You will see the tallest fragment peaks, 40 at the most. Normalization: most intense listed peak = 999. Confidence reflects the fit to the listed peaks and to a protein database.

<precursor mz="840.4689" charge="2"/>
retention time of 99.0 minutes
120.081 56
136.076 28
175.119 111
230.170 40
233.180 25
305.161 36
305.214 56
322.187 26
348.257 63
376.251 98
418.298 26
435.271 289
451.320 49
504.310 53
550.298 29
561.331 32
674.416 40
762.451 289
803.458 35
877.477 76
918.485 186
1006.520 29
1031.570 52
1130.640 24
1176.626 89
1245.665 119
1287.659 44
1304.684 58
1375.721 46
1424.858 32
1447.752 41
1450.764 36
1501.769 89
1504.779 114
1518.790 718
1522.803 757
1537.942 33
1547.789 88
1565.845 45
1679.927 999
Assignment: [TMTpro]-AQGLEDLVDIFR
Confidence: 0.99
Elemental formula: C69[13C]7H123N17[15N]2O23
Precursor error: +1.1 ppm
Share of listed intensity explained: 57%
Cleavages seen: 11 of 11
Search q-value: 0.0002
Source protein: WD repeat, SAM and U-box domain-containing protein 1 (Wdsub1, Q5FVN8)
Organism: Rattus norvegicus
Order taken from the database: none
Peak identities:
ion	m/z
y1+	175.119
y2+	322.187
y3+	435.271
y4+	550.298
y6+	762.451
y7+	877.477
y8+	1006.520
y10+	1176.626
y11+	1304.684
b1+	376.251
b2+	504.310
b3+	561.331
b4+	674.416
b5+	803.458
b6+	918.485
b7+	1031.570
b8+	1130.640
b9+	1245.665
y2-NH3+	305.161
y11-NH3+	1287.659
a1+	348.257
precursor+	1679.927
imm. F	120.081
intact tag	305.214

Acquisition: This one is from Rattus norvegicus. Young adult (8 weeks) and aged (70 weeks) rats received ethanol or water by gavage every other day ten times, then were tested for spatial memory and behavioral flexibility. Hippocampal proteomes and phosphoproteomes were compared between ethanol- and water-treated rats within each age group using TMTpro multiplexing, with one plex per age group fractionated into many runs. Recorded for this sample: material: hippocampus; time: aged (70 weeks old at start); tmt mix: ethanol gavage and water gavage rats; fraction: 17. The sample was digested using trypsin. These spectra were measured on Q Exactive HF.